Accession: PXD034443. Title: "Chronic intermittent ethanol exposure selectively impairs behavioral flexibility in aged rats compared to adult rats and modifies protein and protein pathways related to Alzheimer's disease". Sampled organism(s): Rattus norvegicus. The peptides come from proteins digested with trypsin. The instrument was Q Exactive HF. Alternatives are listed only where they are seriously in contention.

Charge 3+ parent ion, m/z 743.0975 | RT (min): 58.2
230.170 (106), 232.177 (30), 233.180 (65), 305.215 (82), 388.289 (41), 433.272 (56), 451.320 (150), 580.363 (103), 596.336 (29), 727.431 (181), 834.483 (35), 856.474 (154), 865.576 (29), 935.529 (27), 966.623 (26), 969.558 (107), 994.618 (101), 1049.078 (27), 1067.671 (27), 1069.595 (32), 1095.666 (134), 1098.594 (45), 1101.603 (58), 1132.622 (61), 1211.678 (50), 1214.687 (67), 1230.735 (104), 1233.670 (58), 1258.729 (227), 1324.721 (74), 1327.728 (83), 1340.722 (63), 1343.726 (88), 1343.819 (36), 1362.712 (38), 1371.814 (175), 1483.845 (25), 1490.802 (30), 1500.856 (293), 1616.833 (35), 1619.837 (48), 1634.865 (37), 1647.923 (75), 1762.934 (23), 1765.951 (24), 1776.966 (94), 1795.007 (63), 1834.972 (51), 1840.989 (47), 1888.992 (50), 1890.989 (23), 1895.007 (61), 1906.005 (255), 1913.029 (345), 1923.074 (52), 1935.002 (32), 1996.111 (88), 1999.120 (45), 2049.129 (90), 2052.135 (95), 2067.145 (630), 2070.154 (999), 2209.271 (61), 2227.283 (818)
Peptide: [TMTpro]-QK[TMTpro]ETYLEFEK[TMTpro], probability 99%
PTMs: a TMTpro tag on the N-terminus, a TMTpro tag on K2 and a TMTpro tag on K10 | Precursor mass error: -0.5 ppm | Bonds covered: 9 of 9 | Neutral mass: 2226.271 Da
Fragment annotation: 305.215 [cleaved tag] | 433.272 [b1] | 451.320 [y1] | 580.363 [y2] | 727.431 [y3] | 856.474 [y4] | 865.576 [b2] | 966.623 [a3] | 969.558 [y5] | 994.618 [b3] | 1067.671 [a4] | 1095.666 [b4] | 1132.622 [y6] | 1230.735 [a5] | 1233.670 [y7] | 1258.729 [b5] | 1343.819 [a6] | 1362.712 [y8] | 1371.814 [b6] | 1500.856 [b7] | 1647.923 [b8] | 1776.966 [b9] | 1795.007 [y9] | 2227.283 [precursor]